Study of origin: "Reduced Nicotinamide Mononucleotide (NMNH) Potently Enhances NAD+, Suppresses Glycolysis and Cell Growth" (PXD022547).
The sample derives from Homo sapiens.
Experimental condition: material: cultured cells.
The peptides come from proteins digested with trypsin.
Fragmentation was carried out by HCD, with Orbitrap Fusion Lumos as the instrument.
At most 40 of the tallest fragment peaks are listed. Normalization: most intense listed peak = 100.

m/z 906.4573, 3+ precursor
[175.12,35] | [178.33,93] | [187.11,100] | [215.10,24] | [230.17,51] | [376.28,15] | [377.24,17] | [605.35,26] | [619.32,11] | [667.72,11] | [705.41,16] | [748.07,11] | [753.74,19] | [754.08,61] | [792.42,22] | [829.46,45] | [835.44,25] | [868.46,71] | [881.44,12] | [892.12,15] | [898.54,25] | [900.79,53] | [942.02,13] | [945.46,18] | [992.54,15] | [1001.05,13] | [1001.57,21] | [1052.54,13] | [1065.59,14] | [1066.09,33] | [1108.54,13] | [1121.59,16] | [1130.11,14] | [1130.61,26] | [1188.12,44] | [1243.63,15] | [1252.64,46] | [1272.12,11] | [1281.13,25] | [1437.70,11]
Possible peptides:
- DVEDEETWIREK[+229.1629]EPIAASTNR, 0.90
Modified residues: a TMT 6/10/11-plex tag on K12
Precursor error: -0.2 ppm
Backbone bonds with an ion: 7 of 20
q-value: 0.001
From protein: Spectrin alpha chain, non-erythrocytic 1 (SPTAN1, Q13813)
Position in protein: 792-812
Protein's organism: Homo sapiens
Measured neutral mass: 2716.350 Da
Stretches of unproven order: D1-V2, E3-D4, T7-E13, P14-I15, A16-N20
What each peak is: {"175.12": "y1", "187.11": "a2", "215.10": "b2", "230.17": "tag ion", "619.32": "y6", "829.46": "y8", "900.79": "prec-NH3^3", "942.02": "y14-NH3^2", "992.54": "y15-NH3^2", "1001.05": "y15^2", "1065.59": "y16^2", "1066.09": "y16^2+i", "1121.59": "y17-NH3^2", "1130.11": "y17^2", "1130.61": "y17^2+i", "1243.63": "y19-NH3^2", "1272.12": "b20^2"}